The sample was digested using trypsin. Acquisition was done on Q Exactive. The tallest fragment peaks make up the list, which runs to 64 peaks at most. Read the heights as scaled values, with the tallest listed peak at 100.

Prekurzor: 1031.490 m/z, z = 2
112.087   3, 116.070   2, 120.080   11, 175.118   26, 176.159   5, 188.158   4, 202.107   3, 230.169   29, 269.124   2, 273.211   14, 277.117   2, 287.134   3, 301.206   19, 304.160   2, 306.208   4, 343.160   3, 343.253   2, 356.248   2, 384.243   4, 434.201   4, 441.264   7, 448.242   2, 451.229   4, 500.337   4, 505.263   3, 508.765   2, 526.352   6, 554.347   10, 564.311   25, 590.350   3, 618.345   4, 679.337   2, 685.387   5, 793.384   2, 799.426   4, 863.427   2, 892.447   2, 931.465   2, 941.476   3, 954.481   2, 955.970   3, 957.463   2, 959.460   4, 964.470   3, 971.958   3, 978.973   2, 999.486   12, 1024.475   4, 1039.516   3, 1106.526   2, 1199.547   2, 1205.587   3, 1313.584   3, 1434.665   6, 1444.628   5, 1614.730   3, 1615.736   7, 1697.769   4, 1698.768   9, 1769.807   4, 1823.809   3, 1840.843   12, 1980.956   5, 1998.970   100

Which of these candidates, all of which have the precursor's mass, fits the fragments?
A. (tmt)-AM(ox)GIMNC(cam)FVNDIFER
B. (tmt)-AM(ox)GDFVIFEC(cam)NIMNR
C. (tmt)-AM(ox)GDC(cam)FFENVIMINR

Candidate A.

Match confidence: 0.99
Fragment annotation:
112.09 immonium R-NH3
120.08 immonium F
175.12 y1
230.17 tag ion
273.21 a1
287.13 y2-NH3
301.21 b1
304.16 y2
343.16 internal NDI
384.24 b2-CH4SO
434.20 y3-NH3
441.26 b3-CH4SO
448.24 b2
451.23 y3
505.26 b3
554.35 b4-CH4SO
564.31 y4
590.35 a4
618.35 b4
679.34 y5
685.39 b5-CH4SO
793.38 y6
799.43 b6-CH4SO
863.43 b6
892.45 y7
959.46 b7-CH4SO
999.49 prec-CH4SO++
1039.52 y8
1106.53 b8-CH4SO
1199.55 y9
1205.59 b9-CH4SO
1313.58 y10
1434.67 b11-CH4SO
1444.63 y11
1614.73 y13
1697.77 y14-CH4SO